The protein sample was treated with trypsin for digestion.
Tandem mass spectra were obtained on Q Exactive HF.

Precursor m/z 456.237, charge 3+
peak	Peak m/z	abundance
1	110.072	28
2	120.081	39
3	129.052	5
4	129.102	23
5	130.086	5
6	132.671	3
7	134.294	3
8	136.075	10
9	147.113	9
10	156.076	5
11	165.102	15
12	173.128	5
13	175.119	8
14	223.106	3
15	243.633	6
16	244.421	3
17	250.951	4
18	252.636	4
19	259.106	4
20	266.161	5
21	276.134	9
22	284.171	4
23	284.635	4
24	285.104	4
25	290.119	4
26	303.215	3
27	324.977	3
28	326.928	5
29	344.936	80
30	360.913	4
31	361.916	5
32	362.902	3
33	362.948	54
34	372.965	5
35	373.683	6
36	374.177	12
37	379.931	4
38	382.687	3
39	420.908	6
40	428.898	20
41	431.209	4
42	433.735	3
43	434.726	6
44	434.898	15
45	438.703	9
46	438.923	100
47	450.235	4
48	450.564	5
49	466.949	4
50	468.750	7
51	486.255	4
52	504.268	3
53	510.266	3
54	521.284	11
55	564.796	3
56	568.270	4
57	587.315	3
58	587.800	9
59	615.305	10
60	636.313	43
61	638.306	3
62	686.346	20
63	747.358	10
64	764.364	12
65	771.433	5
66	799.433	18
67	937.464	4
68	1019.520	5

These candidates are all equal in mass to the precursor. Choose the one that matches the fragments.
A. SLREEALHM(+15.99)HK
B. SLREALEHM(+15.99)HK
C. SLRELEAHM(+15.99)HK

Option A.

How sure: confident
Assigned peaks: 110.072 -> imm H, 129.102 -> y1-H2O, 130.086 -> y1-NH3, 147.113 -> y1, 173.128 -> a2, 243.633 -> b4^2, 252.636 -> y4-CH4SO^2, 266.161 -> y2-H2O, 284.171 -> y2, 284.635 -> y4^2, 431.209 -> y3, 434.898 -> prec-CH4SO^3, 450.235 -> prec-H2O^3, 450.564 -> prec-NH3^3, 468.750 -> b8^2, 504.268 -> y4-CH4SO, 568.270 -> y4, 587.315 -> a5, 615.305 -> b5, 686.346 -> b6, 771.433 -> a7, 799.433 -> b7, 1019.520 -> b9-CH4SO